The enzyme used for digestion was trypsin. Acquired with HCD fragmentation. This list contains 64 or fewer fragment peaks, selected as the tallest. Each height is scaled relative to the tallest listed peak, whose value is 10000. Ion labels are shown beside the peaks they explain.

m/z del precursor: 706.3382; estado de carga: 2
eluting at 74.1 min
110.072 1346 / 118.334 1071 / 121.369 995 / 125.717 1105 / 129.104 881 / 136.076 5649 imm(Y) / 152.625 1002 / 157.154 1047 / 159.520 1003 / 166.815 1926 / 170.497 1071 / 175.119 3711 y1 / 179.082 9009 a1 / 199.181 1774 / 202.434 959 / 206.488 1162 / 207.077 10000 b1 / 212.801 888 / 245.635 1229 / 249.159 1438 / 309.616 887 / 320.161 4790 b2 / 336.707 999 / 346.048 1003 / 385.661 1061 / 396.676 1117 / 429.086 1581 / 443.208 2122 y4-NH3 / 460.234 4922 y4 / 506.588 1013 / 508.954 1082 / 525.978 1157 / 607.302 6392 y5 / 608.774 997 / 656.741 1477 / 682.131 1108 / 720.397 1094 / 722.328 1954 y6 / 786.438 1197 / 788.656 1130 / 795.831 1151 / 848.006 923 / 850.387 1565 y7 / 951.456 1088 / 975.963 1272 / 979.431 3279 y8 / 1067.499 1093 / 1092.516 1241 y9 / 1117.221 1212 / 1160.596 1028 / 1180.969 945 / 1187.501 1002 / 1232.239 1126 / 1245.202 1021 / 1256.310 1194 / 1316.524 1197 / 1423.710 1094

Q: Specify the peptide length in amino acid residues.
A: 11 residues long.

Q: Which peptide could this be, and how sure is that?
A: (+43.01)-YLLEQDFPGMR (0.99)

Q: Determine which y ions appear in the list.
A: y1, y4, y5, y6, y7, y8 and y9.

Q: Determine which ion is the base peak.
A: What appears at m/z 207.077 is b1, namely the first residue (Y), charge 1+.